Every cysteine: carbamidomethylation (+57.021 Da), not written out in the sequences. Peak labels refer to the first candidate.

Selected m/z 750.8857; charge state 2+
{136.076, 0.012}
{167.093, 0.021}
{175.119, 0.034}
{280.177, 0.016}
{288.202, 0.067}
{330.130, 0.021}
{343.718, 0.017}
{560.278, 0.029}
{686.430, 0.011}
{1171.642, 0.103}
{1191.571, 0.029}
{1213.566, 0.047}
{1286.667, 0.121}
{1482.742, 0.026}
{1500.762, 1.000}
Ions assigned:
* 175.119 = y1 +R
* 288.202 = y2 +L
* 686.430 = y5 +RLE
* 1171.642 = y9
* 1286.667 = y10 +D
* 330.130 = b3 +VDD
* 1213.566 = b10
* 1500.762 = p
Plausible peptides: {"VDDLQEDRLELR": "probable"}
Modifications: none
Elemental formula: C62H105N19O24
Theoretical neutral mass: 1499.7580 Da
Mass error: -0.8 ppm
Cleavages seen: 5 of 11
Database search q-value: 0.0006
Precursor neutral mass: 1499.757 Da

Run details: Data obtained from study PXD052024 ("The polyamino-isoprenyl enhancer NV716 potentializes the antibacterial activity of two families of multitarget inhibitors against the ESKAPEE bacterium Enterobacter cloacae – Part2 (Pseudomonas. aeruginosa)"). The sample originates from Pseudomonas aeruginosa BWHPSA046. Peptides were produced with trypsin as the protease. For these measurements the instrument was Q Exactive Plus. Charge deconvolution was applied to those fragments whose charge was readable.